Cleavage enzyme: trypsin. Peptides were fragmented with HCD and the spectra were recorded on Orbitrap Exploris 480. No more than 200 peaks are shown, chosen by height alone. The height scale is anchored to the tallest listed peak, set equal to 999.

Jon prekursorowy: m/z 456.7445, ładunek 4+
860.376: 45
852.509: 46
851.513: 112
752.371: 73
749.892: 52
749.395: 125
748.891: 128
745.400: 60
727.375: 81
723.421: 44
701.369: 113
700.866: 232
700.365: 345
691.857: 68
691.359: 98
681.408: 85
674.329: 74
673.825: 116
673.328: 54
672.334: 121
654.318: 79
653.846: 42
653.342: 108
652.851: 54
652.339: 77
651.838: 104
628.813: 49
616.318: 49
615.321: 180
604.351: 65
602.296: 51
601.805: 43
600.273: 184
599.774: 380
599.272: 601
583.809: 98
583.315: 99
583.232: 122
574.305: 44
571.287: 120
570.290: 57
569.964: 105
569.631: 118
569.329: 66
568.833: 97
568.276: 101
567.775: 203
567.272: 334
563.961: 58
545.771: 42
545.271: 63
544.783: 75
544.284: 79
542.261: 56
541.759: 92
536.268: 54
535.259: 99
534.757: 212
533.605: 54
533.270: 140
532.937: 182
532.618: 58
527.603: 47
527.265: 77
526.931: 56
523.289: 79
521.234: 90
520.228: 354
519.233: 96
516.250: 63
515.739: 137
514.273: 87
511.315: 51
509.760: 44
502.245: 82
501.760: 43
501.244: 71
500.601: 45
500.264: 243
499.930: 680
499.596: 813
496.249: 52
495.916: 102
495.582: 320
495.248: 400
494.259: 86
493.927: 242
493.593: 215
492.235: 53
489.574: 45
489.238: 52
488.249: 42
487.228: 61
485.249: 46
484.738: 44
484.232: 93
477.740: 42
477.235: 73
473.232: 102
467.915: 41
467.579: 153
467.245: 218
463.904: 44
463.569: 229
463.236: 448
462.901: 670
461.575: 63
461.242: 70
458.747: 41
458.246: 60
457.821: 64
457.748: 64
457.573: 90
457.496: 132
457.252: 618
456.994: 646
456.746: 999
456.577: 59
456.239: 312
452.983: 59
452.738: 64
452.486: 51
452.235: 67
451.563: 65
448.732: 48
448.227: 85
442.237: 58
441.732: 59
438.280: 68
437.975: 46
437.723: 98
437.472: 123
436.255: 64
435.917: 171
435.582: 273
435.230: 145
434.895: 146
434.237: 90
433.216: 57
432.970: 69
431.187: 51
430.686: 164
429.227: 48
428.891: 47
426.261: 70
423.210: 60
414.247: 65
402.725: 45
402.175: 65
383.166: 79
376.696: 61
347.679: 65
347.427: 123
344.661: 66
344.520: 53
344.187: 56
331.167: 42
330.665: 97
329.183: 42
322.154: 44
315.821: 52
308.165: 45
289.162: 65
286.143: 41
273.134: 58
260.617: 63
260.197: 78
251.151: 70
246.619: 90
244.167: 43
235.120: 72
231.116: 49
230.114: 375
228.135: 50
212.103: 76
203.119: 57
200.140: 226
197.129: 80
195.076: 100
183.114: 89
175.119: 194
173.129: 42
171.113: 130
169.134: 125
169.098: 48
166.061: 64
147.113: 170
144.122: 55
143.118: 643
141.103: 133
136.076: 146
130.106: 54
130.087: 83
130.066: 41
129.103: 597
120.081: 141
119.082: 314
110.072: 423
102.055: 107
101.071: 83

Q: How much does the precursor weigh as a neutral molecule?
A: 1822.949 Da, obtained as 4 × (m/z − 1.00728).

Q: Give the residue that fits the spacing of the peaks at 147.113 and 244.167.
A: The match is proline (P): gap 97.054, residue mass 97.053.

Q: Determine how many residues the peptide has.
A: The peptide is 17 residues long.

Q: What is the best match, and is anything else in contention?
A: [Gln->pyro-Glu]-QDRHPADGIGISRPPPK
How sure: high

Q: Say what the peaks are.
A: imm(Q) (101.07); imm(H) (110.07); y1-H2O (129.10); y1-NH3 (130.09); y1-H2O+i (130.11); y1 (147.11); y3²⁺ (171.11); GIG internal (228.14); b6³⁺ (230.11); y2 (244.17); b4²⁺ (260.62); b6²⁺ (344.66); b3 (383.17); b7²⁺ (402.18); GISR internal (414.25); y8²⁺ (426.26); b8²⁺ (430.69); b8²⁺+i (431.19); y13³⁺ (435.58); y13³⁺+i (435.92); y13³⁺+2i (436.26); p-H2O⁴⁺ (452.24); p-NH3⁴⁺ (452.49); p-NH3⁴⁺+i (452.74); p⁴⁺ (456.75); p⁴⁺+i (456.99); b13³⁺ (462.90); b13³⁺+i (463.24); b13³⁺+2i (463.57); b13³⁺+3i (463.90); b9²⁺ (487.23); a4 (492.24); b14³⁺ (495.25); b14³⁺+i (495.58); b14³⁺+2i (495.92); b14³⁺+3i (496.25); y10²⁺ (511.32); b10²⁺ (515.74); b4 (520.23); b4+i (521.23); y11²⁺ (568.83); b5-H2O (599.27); b5-H2O+i (600.27); y12²⁺ (604.35); y6 (681.41); y8 (851.51); y8+i (852.51); b8 (860.38)